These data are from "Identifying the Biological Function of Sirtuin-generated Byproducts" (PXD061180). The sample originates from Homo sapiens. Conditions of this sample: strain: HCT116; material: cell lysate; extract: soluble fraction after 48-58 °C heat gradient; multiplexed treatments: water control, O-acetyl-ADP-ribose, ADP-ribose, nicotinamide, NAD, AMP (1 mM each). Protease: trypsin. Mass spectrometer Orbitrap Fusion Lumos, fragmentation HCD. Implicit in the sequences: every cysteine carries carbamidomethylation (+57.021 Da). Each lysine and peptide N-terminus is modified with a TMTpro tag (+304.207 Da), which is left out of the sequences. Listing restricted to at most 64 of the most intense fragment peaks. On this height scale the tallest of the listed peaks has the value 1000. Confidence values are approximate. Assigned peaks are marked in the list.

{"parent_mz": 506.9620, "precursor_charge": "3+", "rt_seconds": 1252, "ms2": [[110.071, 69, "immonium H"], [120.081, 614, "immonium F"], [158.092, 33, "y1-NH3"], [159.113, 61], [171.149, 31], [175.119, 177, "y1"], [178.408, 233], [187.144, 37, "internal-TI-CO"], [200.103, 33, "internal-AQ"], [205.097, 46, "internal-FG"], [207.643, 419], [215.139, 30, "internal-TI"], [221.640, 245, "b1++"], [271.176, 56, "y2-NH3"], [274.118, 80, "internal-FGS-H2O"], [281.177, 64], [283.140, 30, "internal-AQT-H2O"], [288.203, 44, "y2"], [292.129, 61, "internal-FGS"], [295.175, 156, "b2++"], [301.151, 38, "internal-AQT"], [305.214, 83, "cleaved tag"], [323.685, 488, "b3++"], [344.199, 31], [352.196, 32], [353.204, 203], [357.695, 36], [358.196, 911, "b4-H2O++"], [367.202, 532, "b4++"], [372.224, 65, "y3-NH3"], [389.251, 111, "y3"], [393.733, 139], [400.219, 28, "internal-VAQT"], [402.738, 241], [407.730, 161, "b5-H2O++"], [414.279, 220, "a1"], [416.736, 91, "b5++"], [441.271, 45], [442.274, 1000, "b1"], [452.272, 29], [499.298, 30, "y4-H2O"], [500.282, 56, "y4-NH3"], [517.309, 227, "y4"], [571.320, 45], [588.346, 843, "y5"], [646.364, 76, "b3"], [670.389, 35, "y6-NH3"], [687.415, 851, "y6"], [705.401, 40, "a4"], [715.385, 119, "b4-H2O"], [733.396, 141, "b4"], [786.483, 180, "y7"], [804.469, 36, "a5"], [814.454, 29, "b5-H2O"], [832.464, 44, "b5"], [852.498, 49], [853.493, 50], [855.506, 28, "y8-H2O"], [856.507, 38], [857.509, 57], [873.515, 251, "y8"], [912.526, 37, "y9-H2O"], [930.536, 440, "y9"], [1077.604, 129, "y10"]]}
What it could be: {"HFGSVVAQTIR": "99%"}
Molecular formula: C62[13C]7H112N18[15N]2O18
Monoisotopic mass: 1517.8639 Da
Precursor mass error: +0.2 ppm
Matched intensity: 83%
Backbone bonds with an ion: 10 of 10
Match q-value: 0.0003
From protein: FAS-associated factor 1 (FAF1, Q9UNN5)
Position in protein: 431-441
Species: Homo sapiens
Order not shown by the fragments: none